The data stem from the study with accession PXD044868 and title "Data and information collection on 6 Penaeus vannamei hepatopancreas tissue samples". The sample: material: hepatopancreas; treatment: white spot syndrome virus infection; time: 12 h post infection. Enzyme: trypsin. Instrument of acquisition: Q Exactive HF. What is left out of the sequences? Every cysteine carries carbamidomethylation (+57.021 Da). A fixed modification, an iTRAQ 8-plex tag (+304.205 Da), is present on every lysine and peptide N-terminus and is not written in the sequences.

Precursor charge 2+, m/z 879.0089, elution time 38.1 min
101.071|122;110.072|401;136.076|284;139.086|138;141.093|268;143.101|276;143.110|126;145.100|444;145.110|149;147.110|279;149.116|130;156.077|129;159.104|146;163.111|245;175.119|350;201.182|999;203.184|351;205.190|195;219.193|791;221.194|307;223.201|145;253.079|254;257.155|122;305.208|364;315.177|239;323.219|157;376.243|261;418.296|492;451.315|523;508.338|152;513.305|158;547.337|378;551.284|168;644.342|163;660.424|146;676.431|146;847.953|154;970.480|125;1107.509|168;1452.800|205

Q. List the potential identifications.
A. LEIQQEGFGK
P(correct): 99%

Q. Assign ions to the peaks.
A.
451.315,y1
418.296,b1
547.337,b2
508.338,y2
660.424,b3
101.071,Q immonium

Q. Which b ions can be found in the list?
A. b1, b2 and b3.

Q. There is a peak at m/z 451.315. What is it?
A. The ion y1 gives the peak at m/z 451.315; it corresponds to the last residue (K), charge 1+.

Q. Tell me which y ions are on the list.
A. y1 and y2.

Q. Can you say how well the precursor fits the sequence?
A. The calculated m/z comes out at 879.0063, for an error of +3.0 ppm.